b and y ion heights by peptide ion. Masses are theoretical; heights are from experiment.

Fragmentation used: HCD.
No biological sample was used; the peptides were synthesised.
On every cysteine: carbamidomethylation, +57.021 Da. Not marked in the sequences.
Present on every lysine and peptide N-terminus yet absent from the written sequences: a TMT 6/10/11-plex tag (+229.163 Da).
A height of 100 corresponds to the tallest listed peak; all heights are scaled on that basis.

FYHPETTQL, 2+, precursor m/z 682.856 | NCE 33
Mz 260.160 | abundance 9.0 | id y2
Mz 361.208 | abundance 5.0 | id y3
Mz 377.239 | abundance 8.0 | id b1
Mz 387.710 | abundance 2.0 | id b4^2
Mz 452.232 | abundance 46.0 | id b5^2
Mz 462.256 | abundance 2.0 | id y4
Mz 502.756 | abundance 26.0 | id b6^2
Mz 540.302 | abundance 25.0 | id b2
Mz 553.279 | abundance 17.0 | id b7^2
Mz 617.309 | abundance 22.0 | id b8^2
Mz 677.361 | abundance 100.0 | id b3
Mz 688.351 | abundance 17.0 | id y6
Mz 774.414 | abundance 1.0 | id b4
Mz 903.456 | abundance 14.0 | id b5
Mz 1004.504 | abundance 4.0 | id b6
Mz 1105.552 | abundance 4.0 | id b7

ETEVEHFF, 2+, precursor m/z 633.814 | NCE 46
Mz 166.086 | abundance 4.0 | id y1
Mz 313.155 | abundance 3.0 | id y2
Mz 359.213 | abundance 21.0 | id b1
Mz 460.260 | abundance 17.0 | id b2
Mz 477.740 | abundance 2.0 | id b6^2
Mz 589.303 | abundance 100.0 | id b3
Mz 688.371 | abundance 40.0 | id b4
Mz 817.414 | abundance 27.0 | id b5

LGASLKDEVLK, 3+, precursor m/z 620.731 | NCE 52
Mz 343.254 | abundance 71.0 | id b1
Mz 376.276 | abundance 100.0 | id y1
Mz 400.276 | abundance 79.0 | id b2
Mz 471.313 | abundance 63.0 | id b3
Mz 489.360 | abundance 49.0 | id y2
Mz 558.345 | abundance 76.0 | id b4
Mz 572.361 | abundance 24.0 | id b7^2
Mz 588.428 | abundance 19.0 | id y3
Mz 636.882 | abundance 12.0 | id b8^2
Mz 671.429 | abundance 19.0 | id b5
Mz 717.471 | abundance 13.0 | id y4
Mz 832.498 | abundance 11.0 | id y5
Mz 1143.714 | abundance 4.0 | id b7

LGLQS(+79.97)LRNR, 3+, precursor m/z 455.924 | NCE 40
Mz 175.119 | abundance 30.0 | id y1
Mz 223.135 | abundance 4.0 | id y3^2
Mz 279.677 | abundance 16.0 | id y4^2
Mz 289.162 | abundance 14.0 | id y2
Mz 343.254 | abundance 24.0 | id b1
Mz 400.276 | abundance 100.0 | id b2
Mz 513.360 | abundance 33.0 | id b3
Mz 539.305 | abundance 2.0 | id b7^2
Mz 558.347 | abundance 2.0 | id y4
Mz 641.418 | abundance 5.0 | id b4

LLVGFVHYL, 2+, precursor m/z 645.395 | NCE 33
Mz 295.165 | abundance 11.0 | id y2
Mz 343.254 | abundance 4.0 | id b1
Mz 432.224 | abundance 24.0 | id y3
Mz 456.338 | abundance 6.0 | id b2
Mz 498.316 | abundance 86.0 | id b7^2
Mz 531.293 | abundance 1.0 | id y4
Mz 555.407 | abundance 8.0 | id b3
Mz 579.847 | abundance 17.0 | id b8^2
Mz 612.428 | abundance 16.0 | id b4
Mz 735.382 | abundance 1.0 | id y6
Mz 759.497 | abundance 49.0 | id b5
Mz 858.565 | abundance 100.0 | id b6
Mz 947.535 | abundance 1.0 | id y8
Mz 995.624 | abundance 5.0 | id b7

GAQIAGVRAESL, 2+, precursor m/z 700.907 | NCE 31
Mz 132.102 | abundance 2.4 | id y1
Mz 219.134 | abundance 19.0 | id y2
Mz 287.192 | abundance 16.7 | id b1
Mz 358.229 | abundance 23.8 | id b2
Mz 486.287 | abundance 35.7 | id b3
Mz 491.803 | abundance 50.0 | id b8^2
Mz 527.322 | abundance 9.5 | id b9^2
Mz 575.315 | abundance 7.1 | id y5
Mz 591.843 | abundance 100.0 | id b10^2
Mz 599.371 | abundance 33.3 | id b4
Mz 635.359 | abundance 28.6 | id b11^2
Mz 670.409 | abundance 35.7 | id b5
Mz 727.430 | abundance 31.0 | id b6
Mz 731.405 | abundance 14.3 | id y7
Mz 802.442 | abundance 31.0 | id y8
Mz 826.498 | abundance 23.8 | id b7
Mz 915.526 | abundance 16.7 | id y9
Mz 1043.584 | abundance 14.3 | id y10
Mz 1114.621 | abundance 11.9 | id y11

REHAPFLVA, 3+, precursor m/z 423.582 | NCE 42
Mz 189.123 | abundance 9.0 | id y2
Mz 258.161 | abundance 6.0 | id b2^2
Mz 326.690 | abundance 43.0 | id b3^2
Mz 362.209 | abundance 58.0 | id b4^2
Mz 386.271 | abundance 6.0 | id b1
Mz 410.735 | abundance 100.0 | id b5^2
Mz 484.269 | abundance 44.0 | id b6^2
Mz 515.314 | abundance 7.0 | id b2
Mz 540.811 | abundance 1.0 | id b7^2
Mz 652.373 | abundance 10.0 | id b3
Mz 723.410 | abundance 15.0 | id b4
Mz 967.531 | abundance 3.0 | id b6

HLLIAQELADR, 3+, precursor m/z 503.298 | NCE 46
Mz 175.119 | abundance 37.0 | id y1
Mz 184.118 | abundance 4.0 | id b1^2
Mz 240.660 | abundance 4.0 | id b2^2
Mz 290.146 | abundance 4.0 | id y2
Mz 297.202 | abundance 3.0 | id b3^2
Mz 361.183 | abundance 11.0 | id y3
Mz 367.229 | abundance 100.0 | id b1
Mz 474.267 | abundance 15.0 | id y4
Mz 480.313 | abundance 81.0 | id b2
Mz 593.397 | abundance 35.0 | id b3
Mz 603.310 | abundance 10.0 | id y5
Mz 706.481 | abundance 4.0 | id b4
Mz 731.368 | abundance 5.0 | id y6
Mz 777.518 | abundance 2.0 | id b5
Mz 802.405 | abundance 10.0 | id y7
Mz 915.489 | abundance 2.0 | id y8

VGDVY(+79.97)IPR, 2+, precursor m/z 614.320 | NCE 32
Mz 175.119 | abundance 43.0 | id y1
Mz 272.172 | abundance 56.0 | id y2
Mz 329.239 | abundance 49.0 | id b1
Mz 385.256 | abundance 5.0 | id y3
Mz 386.260 | abundance 11.0 | id b2
Mz 501.287 | abundance 100.0 | id b3
Mz 600.355 | abundance 29.0 | id b4
Mz 628.285 | abundance 7.0 | id y4
Mz 727.354 | abundance 65.0 | id y5
Mz 842.381 | abundance 5.0 | id y6
Mz 843.385 | abundance 37.0 | id b5
Mz 899.402 | abundance 32.0 | id y7
Mz 956.469 | abundance 30.0 | id b6
Mz 1053.522 | abundance 9.0 | id b7

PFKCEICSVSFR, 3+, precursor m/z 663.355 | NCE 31
Mz 175.119 | abundance 100.0 | id y1
Mz 322.187 | abundance 7.0 | id y2
Mz 409.219 | abundance 8.0 | id y3
Mz 416.278 | abundance 24.0 | id b3^2
Mz 474.291 | abundance 8.0 | id b2
Mz 496.294 | abundance 20.0 | id b4^2
Mz 508.288 | abundance 8.0 | id y4
Mz 560.815 | abundance 84.0 | id b5^2
Mz 595.320 | abundance 12.0 | id y5
Mz 617.357 | abundance 43.0 | id b6^2
Mz 697.372 | abundance 26.0 | id b7^2
Mz 740.888 | abundance 48.0 | id b8^2
Mz 755.350 | abundance 29.0 | id y6
Mz 757.886 | abundance 15.0 | id y10^2
Mz 790.422 | abundance 38.0 | id b9^2
Mz 831.421 | abundance 17.0 | id y11^2
Mz 833.938 | abundance 52.0 | id b10^2
Mz 868.435 | abundance 33.0 | id y7
Mz 907.473 | abundance 37.0 | id b11^2
Mz 991.580 | abundance 10.0 | id b4
Mz 997.477 | abundance 13.0 | id y8
Mz 1157.508 | abundance 13.0 | id y9